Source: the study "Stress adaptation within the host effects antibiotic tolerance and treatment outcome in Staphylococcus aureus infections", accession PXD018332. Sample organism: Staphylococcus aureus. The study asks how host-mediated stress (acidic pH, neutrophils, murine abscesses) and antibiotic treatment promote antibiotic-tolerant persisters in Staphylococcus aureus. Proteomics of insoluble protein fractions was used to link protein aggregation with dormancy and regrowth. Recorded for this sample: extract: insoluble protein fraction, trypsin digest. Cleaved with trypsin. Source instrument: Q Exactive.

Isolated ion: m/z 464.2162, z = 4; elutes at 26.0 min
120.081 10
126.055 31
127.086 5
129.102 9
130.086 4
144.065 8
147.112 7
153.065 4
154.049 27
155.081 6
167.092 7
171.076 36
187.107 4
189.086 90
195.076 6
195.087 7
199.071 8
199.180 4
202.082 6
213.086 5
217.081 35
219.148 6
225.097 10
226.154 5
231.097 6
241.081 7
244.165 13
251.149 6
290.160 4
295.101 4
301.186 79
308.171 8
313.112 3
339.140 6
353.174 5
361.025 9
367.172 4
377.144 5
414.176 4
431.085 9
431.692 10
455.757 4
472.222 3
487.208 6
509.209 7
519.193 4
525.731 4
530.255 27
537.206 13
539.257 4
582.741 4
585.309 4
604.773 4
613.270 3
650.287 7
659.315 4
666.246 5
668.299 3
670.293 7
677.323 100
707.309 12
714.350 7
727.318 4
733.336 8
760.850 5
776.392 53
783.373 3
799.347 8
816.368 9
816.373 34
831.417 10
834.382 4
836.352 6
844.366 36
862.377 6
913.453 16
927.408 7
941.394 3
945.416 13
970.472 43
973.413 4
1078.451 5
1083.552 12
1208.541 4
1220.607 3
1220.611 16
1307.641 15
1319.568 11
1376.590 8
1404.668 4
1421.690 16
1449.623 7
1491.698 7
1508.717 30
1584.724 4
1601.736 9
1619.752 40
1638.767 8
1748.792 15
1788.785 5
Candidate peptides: {"SEESNSHLGHVFNDGPK": 0.99}
Mods: none; Share of listed intensity explained: 59%; Source protein: Peptide methionine sulfoxide reductase MsrB (msrB, P65451); Taxon: Staphylococcus aureus; Neutral mass: 1852.836 Da; Order not fixed by the main ion series: S1-E2, N13-D14
Explained peaks: 677.323 y6+, 189.086 a2+, 301.186 y3+, 776.392 y7+, 970.472 y9+, 1619.752 y15-H2O+, 217.081 b2+, 1508.717 y14+, 530.255 y5+, 913.453 y8+, 1421.690 y13+, 1220.611 y11+, 1307.641 y12+, 1748.792 y16-H2O+, 244.165 y2+, 1083.552 y10+, 225.097 int(SH), 120.081 immonium F, 129.102 y1-H2O+, 199.071 b2-H2O+, 308.171 int(HLG), 1491.698 y14-NH3+, 147.112 y1+, 167.092 int(GH-CO), 195.087 int(GH), 202.082 int(SN), 155.081 int(GP), 251.149 int(HL), 339.140 int(NSH), 1078.451 b10+, 226.154 y2-H2O+, 127.086 int(GP-CO), 377.144 b7-H2O++, 130.086 y1-NH3+, 659.315 y6-H2O+, 1404.668 y13-NH3+, 941.394 b9+